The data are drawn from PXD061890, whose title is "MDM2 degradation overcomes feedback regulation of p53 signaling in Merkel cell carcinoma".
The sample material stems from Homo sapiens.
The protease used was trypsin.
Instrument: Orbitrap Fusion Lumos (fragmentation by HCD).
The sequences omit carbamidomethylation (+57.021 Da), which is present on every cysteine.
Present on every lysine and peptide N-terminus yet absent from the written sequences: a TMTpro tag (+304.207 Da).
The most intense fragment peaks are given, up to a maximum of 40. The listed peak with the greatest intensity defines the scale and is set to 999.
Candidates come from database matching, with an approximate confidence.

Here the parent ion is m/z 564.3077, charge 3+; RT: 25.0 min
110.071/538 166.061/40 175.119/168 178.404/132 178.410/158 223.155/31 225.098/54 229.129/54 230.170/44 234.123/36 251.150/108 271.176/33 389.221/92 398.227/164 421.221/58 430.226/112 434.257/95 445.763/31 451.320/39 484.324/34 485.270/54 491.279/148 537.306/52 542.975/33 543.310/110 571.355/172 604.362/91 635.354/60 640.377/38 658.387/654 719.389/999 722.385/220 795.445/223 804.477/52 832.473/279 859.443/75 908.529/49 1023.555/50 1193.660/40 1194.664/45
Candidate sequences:
  EGLDIHSSM[Oxidation]ILR [99%]
Modifications: oxidation on M9; Molecular formula: C66[13C]7H124N18[15N]2O23S; Theoretical neutral mass: 1689.9044 Da; Error: -1.9 ppm; Share of listed intensity explained: 85%; Backbone bonds with an ion: 8 of 11; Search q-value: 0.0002; Protein: Zinc finger ZZ-type and EF-hand domain-containing protein 1 (ZZEF1, O43149); Position in protein: 177-188
Ion assignments: 719.389 b4, 658.387 y6-CH4SO, 110.071 H immonium, 832.473 b5, 795.445 y7-CH4SO, 722.385 y6, 571.355 y5-CH4SO, 175.119 y1, 398.227 y7-CH4SO 2+, 491.279 b2, 430.226 y7 2+, 251.150 int(IH), 434.257 b1, 604.362 b3, 859.443 y7, 635.354 y5, 421.221 y7-H2O 2+, 225.098 int(HS), 485.270 b6 2+, 804.477 a5, 1023.555 y9-CH4SO, 908.529 y8-CH4SO, 1194.664 y11-CH4SO iso1, 1193.660 y11-CH4SO, 484.324 y4-CH4SO, 271.176 y2-NH3, 542.975 parent-CH4SO 3+, 223.155 int(IH-CO)